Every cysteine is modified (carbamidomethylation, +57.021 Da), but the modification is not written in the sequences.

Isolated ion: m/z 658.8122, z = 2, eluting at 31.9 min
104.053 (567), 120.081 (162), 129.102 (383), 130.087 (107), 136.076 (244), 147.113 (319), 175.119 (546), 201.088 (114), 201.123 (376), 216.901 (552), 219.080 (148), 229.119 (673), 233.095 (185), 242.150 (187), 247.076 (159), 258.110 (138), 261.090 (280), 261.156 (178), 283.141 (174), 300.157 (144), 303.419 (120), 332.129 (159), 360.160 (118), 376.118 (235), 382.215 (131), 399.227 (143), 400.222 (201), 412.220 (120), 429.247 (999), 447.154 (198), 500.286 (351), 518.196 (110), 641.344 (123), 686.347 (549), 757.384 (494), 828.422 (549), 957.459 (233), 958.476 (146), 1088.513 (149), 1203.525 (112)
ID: IDMEAAGEAPANK
Reliability: 0.99
Formula: C54H89N15O21S | Precursor error: +1.5 ppm | Bond coverage: 10 of 12 | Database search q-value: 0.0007 | Order taken from the database: G7-E8, P10-A11
Fragment assignments: 104.053 immonium M, 129.102 y1-H2O, 130.087 y1-NH3, 147.113 y1, 201.088 internal EA, 201.123 a2, 219.080 internal DM-CO, 229.119 b2, 233.095 internal ME-CO, 247.076 internal DM, 258.110 internal AGE, 261.090 internal ME, 261.156 y2, 283.141 internal PAN, 332.129 internal MEA, 360.160 b3, 376.118 internal DME, 412.220 y4-NH3, 429.247 y4, 447.154 internal DMEA, 500.286 y5, 686.347 y7, 757.384 y8, 828.422 y9, 957.459 y10, 1088.513 y11, 1203.525 y12

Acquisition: Protease: trypsin. Fragmentation by HCD.